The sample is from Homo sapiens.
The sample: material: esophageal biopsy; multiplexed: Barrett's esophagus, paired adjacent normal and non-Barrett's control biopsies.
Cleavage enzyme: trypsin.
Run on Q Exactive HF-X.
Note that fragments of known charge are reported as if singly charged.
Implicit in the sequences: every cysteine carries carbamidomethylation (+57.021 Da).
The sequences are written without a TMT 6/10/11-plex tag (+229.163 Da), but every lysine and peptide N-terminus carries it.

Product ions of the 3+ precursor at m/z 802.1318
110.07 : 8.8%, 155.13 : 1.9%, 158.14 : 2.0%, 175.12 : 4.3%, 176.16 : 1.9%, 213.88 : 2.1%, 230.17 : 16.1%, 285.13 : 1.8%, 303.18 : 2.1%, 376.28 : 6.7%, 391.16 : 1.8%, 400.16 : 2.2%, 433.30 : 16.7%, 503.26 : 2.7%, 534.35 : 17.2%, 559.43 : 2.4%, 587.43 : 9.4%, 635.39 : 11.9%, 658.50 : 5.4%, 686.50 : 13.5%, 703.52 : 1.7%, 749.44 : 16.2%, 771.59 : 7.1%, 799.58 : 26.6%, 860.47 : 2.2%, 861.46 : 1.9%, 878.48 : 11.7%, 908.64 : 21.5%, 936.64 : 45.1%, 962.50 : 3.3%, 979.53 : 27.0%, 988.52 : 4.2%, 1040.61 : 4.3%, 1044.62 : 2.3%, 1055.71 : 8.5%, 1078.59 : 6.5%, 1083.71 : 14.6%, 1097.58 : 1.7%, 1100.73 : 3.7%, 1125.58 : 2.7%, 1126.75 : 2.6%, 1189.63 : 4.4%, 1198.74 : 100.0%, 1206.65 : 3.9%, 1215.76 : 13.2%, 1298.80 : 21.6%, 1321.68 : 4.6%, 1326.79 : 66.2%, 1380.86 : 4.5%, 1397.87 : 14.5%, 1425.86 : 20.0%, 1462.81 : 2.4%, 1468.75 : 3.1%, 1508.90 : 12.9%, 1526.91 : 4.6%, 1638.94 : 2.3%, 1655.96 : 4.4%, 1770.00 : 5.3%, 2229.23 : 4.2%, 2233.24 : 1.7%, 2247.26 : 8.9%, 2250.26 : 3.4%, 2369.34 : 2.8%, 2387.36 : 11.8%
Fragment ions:
| m/z | ion |
|---|---|
| 376.28 | y1 +K |
| 433.30 | y2 +G |
| 534.35 | y3 +T |
| 635.39 | y4 +T |
| 749.44 | y5 +N |
| 878.48 | y6 +E |
| 979.53 | y7 +T |
| 1078.59 | y8 +V |
| 1206.65 | y9 +Q |
| 1321.68 | y10 +D |
| 1468.75 | y11 +F |
| 587.43 | b1 +K |
| 686.50 | b2 +V |
| 799.58 | b3 +L |
| 936.64 | b4 +H |
| 1083.71 | b5 +F |
| 1198.74 | b6 +D |
| 1326.79 | b7 +Q |
| 1425.86 | b8 +V |
| 1526.91 | b9 +T |
| 1655.96 | b10 +E |
| 1770.00 | b11 +N |
| 860.47 | y6-H2O |
| 861.46 | y6-NH3 |
| 962.50 | y7-NH3 |
| 1189.63 | y9-NH3 |
| 1508.90 | b9-H2O |
| 559.43 | a1 |
| 658.50 | a2 |
| 771.59 | a3 |
| 908.64 | a4 |
| 1055.71 | a5 |
| 1298.80 | a7 |
| 1397.87 | a8 |
| 285.13 | internal HF |
| 391.16 | internal FDQ |
| 400.16 | internal HFD |
| 110.07 | imm. H |
| 230.17 | intact tag |
Matches:
1. KVLHFDQVTENTTGK: 99%
Modifications: only the fixed ones; Formula: C99[13C]12H181N24[15N]3O31; Theoretical neutral mass: 2403.3730 Da; Cleavages seen: 14 of 14; From protein: Serpin B3 (SERPINB3, P29508); Taxon: Homo sapiens; Measured neutral mass: 2403.374 Da; Residues the ladder does not order: none